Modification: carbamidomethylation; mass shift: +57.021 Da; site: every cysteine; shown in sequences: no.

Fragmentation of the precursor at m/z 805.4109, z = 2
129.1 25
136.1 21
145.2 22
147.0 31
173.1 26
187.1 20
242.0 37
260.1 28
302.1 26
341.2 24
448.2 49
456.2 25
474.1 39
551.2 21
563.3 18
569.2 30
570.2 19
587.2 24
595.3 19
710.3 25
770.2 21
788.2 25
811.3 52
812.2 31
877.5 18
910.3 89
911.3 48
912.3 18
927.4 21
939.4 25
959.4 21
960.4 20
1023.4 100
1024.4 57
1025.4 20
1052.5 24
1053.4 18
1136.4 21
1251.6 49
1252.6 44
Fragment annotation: 1023.4: y9+; 910.3: y8+; 1024.4: y9+ iso1; 811.3: y7+; 448.2: y4+; 1251.6: y11+; 911.3: y8+ iso1; 1252.6: y11+ iso1; 474.1: b5+; 242.0: b3-H2O+; 812.2: y7+ iso1; 147.0: y1+; 569.2: b6-H2O+; 260.1: b3+; 173.1: b2+; 129.1: y1-H2O+; 710.3: y6+; 456.2: b5-H2O+; 587.2: b6+; 341.2: b4-H2O+; 145.2: a2+; 1136.4: y10+; 187.1: y2-NH3+; 595.3: y5+
Top candidate: TASVDIIVTDM(ox)PFGK, 0.99
Elemental formula: C71H116N16O24S
Precursor mass error: +0.2 ppm
Matched intensity: 73%
Bond coverage: 11 of 14
Protein's organism: Mus musculus
Observed mass: 1608.807 Da
Residues whose order the peaks leave open: T1-A2, P12-G14

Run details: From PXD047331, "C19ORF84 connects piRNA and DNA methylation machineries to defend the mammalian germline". Sample source (organism): Mus musculus. Proteins were proteolysed with trypsin. The measurements used Orbitrap Fusion Lumos as the mass spectrometer and HCD for fragmentation. Expect fragment mass errors of up to 0.5 m/z.